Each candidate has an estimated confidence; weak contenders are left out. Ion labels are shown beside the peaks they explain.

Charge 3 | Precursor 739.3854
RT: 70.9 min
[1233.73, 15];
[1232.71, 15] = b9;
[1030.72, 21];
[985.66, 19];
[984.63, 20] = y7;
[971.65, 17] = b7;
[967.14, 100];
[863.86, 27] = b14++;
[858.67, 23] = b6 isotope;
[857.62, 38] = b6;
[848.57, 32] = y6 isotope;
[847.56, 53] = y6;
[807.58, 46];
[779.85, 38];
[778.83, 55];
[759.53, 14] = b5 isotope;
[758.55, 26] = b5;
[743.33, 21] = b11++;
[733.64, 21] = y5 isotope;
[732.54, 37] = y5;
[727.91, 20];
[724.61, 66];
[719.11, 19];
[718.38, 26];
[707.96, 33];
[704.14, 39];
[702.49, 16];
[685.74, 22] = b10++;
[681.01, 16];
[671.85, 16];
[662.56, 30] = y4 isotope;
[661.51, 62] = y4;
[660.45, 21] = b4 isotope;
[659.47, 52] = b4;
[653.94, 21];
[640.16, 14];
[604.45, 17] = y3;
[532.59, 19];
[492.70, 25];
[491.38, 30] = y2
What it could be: {"(tmt)-NVTDVVNTC(cam)HDAGIS(fo)K(tmt)": 0.90}
Mods: a TMT 6/10/11-plex tag on the N-terminus, carbamidomethylation on C9, formylation on S15 and a TMT 6/10/11-plex tag on K16
Calculated mass: 2215.1309 Da
Mass error: +1.6 ppm
Explained intensity: 48%
Bond coverage: 10 of 15
Protein match: RNA-splicing ligase RtcB homolog (RTCB, Q9Y3I0)
Residues: 477-492
Precursor neutral mass: 2215.134 Da
Order not fixed by the main ion series: N1-D4, T8-C9, S15-K16

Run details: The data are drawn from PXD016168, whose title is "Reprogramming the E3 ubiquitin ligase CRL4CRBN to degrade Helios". Species of origin: Homo sapiens. Conditions of this sample: run type: fraction series; strain: Jurkat; material: cells; health: T-cell acute lymphoblastic leukemia cell line; time: 4 hours; tmt channels: vehicle (DMSO) x3, ALV1 1 µM, ALV2 1 µM; fraction: 18. Cleaved with trypsin. Instrument: Orbitrap Fusion Lumos; fragmentation: CID. Fragment masses are of low resolution, good to about 0.5 m/z.